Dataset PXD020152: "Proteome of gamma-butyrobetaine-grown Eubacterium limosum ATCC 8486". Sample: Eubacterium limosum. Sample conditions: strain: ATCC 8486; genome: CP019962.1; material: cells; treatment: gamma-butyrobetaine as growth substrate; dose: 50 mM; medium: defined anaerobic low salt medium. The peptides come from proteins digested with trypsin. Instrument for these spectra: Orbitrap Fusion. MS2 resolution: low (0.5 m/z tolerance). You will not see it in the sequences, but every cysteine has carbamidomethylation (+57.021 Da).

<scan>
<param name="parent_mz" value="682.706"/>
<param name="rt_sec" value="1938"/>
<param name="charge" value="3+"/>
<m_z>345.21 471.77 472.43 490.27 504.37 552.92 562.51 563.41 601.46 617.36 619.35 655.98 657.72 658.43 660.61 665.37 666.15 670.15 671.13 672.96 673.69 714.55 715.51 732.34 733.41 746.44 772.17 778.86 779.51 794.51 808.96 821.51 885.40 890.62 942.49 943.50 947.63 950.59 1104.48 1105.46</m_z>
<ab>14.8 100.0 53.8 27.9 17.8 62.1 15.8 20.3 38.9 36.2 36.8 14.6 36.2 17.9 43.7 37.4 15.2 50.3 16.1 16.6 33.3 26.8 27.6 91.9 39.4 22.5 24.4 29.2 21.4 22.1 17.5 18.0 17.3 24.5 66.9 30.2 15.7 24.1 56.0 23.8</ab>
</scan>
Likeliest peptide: KIYVLEENDPILETEIK
P(correct): 99%
Also possible: none close
PTMs: none; Calculated monoisotopic mass: 2045.0932 Da; Matched intensity: 65%; Cleavages seen: 9 of 16
Peak identities: 471.77: y8²⁺; 490.27: y4; 504.37: b4; 552.92: b9²⁺; 601.46: b10²⁺; 617.36: b5; 619.35: y5; 657.72: b11²⁺; 714.55: b12²⁺; 715.51: y12²⁺; 732.34: y6; 733.41: y6 iso1; 746.44: b6; 772.17: y13²⁺; 778.86: b13²⁺; 821.51: y14²⁺; 885.40: b15-NH3²⁺ or b15-H2O²⁺; 942.49: y8; 943.50: y8 iso1; 950.59: b16²⁺ or y16-H2O²⁺; 1104.48: b9; 1105.46: b9 iso1